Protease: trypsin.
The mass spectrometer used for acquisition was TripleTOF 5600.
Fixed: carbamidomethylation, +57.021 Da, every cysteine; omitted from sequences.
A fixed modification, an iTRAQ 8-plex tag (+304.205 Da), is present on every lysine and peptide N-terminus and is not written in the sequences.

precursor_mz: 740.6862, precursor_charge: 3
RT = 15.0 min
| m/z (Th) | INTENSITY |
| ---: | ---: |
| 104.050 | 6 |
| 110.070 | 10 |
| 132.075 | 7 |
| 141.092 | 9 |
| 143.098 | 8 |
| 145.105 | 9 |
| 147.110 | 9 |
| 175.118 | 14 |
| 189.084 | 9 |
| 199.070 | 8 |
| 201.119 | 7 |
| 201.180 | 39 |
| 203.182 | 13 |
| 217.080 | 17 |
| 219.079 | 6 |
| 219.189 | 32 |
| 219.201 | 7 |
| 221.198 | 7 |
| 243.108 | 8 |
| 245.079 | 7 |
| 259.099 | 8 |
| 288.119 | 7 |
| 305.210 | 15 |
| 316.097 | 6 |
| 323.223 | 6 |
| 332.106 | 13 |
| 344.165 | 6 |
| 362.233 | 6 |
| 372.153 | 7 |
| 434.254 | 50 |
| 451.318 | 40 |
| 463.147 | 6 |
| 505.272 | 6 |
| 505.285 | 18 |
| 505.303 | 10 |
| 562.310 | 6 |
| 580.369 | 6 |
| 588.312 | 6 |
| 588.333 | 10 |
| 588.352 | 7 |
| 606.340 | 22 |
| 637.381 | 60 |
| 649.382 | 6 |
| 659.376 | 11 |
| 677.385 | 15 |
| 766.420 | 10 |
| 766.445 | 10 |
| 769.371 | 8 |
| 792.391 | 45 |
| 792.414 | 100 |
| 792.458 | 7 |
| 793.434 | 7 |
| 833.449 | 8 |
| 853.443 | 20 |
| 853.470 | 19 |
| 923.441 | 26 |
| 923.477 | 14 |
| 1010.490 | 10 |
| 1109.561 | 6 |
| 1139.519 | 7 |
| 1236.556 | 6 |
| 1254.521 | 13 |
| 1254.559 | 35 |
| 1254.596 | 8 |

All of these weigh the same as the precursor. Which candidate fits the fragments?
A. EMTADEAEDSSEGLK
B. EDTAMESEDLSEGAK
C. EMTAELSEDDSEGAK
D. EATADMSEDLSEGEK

D: EATADMSEDLSEGEK. Per candidate, the matched b and y ions number 2 for A, 2 for B, 2 for C and 14 for D.

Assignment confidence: high, 99%
Fragment ions:
104.050 M immonium
199.070 int. SE-H2O
217.080 int. SE
219.079 int. MS
288.119 int. TAD
305.210 cleaved tag
332.106 int. SED
434.254 b1
451.318 y1
463.147 int. DMSE
505.285 b2
580.369 y2
588.333 b3-H2O
606.340 b3
637.381 y3
649.382 a4
659.376 b4-H2O
677.385 b4
766.420 y4
792.414 b5
853.470 y5
923.441 b6
1010.490 b7
1139.519 b8
1236.556 b9-H2O
1254.559 b9